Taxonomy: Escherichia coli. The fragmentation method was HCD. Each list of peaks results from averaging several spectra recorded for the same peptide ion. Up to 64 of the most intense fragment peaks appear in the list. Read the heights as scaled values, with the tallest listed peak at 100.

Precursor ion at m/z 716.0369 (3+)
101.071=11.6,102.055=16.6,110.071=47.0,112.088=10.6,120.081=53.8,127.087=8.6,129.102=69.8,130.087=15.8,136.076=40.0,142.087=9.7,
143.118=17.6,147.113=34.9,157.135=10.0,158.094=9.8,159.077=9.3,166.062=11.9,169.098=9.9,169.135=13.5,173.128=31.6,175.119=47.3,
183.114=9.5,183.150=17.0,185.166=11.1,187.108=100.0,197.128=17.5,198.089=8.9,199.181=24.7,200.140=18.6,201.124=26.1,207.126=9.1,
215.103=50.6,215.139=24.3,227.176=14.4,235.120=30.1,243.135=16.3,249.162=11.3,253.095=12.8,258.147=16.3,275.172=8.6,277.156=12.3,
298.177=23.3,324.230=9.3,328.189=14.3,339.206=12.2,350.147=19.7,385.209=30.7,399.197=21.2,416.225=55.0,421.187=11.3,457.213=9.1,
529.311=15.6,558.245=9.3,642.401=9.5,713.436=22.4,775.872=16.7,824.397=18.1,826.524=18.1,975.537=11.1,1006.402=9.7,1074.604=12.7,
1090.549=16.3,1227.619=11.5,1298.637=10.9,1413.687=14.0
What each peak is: 187.108 a2; 416.225 y4; 215.103 b2; 175.119 y1; 110.071 Imm-H; 385.209 b4; 713.436 y7; 399.197 y4-NH3; 350.147 int(PHD); 826.524 y8; 529.311 y5; 328.189 b3; 421.187 int(PHDA); 112.088 Imm-R-NH3; 158.094 y1-NH3; 642.401 y6; 324.230 int(LLP); 558.245 int(PHDAH)
Best hit: DVLGIPHDAHC(hex)LALLPGSR [0.99]
Molecular formula: C93H152N26O30S; Monoisotopic mass: 2145.0888 Da; Share of listed intensity explained: 38%; Cleavages seen: 9 of 18; Protein match: Lipid-A-disaccharide synthase (lpxB, P10441)